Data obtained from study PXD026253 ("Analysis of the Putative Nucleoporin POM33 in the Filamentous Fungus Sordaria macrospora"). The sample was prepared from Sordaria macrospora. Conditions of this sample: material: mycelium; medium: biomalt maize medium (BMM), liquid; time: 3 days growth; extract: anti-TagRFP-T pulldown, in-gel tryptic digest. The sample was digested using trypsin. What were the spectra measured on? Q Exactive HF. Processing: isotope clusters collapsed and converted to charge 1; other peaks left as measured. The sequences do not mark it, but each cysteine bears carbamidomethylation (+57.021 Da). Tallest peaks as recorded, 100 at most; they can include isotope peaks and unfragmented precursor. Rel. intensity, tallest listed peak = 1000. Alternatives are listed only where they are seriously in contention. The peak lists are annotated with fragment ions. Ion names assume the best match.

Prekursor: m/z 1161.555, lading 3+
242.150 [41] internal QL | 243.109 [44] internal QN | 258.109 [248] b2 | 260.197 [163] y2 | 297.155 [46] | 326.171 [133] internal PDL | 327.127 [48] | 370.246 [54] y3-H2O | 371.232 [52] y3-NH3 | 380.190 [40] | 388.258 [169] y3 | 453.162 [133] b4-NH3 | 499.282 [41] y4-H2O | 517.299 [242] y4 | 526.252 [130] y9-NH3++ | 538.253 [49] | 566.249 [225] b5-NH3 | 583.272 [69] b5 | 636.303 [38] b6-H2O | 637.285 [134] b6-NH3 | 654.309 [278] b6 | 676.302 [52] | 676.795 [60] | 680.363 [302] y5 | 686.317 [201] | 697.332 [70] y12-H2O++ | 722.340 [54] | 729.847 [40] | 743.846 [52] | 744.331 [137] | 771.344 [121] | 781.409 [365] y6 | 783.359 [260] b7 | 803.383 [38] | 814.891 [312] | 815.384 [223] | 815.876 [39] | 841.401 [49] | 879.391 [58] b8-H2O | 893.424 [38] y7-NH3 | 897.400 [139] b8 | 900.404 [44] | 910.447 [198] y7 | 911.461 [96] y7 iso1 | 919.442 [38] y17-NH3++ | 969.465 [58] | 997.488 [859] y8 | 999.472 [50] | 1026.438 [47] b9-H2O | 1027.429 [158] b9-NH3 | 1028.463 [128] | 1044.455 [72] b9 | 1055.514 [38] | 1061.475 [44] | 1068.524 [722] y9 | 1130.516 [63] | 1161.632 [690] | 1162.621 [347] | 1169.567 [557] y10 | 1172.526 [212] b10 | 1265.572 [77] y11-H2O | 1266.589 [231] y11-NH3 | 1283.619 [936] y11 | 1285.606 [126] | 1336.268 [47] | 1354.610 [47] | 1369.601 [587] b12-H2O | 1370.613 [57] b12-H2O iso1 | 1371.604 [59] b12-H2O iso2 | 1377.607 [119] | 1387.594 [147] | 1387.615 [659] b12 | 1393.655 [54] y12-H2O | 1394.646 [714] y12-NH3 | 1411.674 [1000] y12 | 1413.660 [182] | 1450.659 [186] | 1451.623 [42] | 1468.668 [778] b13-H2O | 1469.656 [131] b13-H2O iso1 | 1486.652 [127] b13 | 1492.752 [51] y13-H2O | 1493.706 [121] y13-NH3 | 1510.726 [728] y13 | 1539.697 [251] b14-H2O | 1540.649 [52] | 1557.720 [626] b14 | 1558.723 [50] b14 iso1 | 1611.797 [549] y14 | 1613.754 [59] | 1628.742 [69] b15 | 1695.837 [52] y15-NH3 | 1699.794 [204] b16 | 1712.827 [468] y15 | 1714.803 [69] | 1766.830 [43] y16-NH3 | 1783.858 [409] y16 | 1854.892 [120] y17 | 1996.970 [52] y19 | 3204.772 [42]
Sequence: QEPDLAENFQNTVAAAATTVQNTASETYEQLK
Assignment confidence: near certain
Chemical formula: C148H232N40O57
Calculated monoisotopic mass: 3481.6485 Da
Cleavages seen: 26 of 31
Neutral mass: 3481.643 Da